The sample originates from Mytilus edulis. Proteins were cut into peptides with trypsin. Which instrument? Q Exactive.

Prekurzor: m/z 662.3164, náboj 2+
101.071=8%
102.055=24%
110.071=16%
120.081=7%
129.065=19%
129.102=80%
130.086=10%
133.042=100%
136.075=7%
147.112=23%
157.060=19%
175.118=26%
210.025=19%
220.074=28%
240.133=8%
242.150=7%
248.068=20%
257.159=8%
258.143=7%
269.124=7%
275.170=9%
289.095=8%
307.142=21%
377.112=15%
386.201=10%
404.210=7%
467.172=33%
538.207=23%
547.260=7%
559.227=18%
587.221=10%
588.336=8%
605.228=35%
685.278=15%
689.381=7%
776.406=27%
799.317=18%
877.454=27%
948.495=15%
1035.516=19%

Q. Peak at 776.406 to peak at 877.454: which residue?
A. gap=101.048; residue=threonine (T); residue mass=101.048

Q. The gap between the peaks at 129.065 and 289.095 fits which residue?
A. The peaks are 160.030 apart, matching cysteine (C) with carbamidomethylation with residue mass 160.031.

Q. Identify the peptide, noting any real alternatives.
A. GAC[+57.0215]SATSTALEQK
Reliability: 99%

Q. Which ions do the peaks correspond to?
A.
mz,ion
147.112,y1
275.170,y2
404.210,y3
588.336,y5
689.381,y6
776.406,y7
877.454,y8
948.495,y9
1035.516,y10
129.065,b2
289.095,b3
129.102,y1-18
130.086,y1-17
257.159,y2-18
258.143,y2-17
386.201,y3-18
101.071,a2
102.055,imm. E
133.042,imm. C(cam)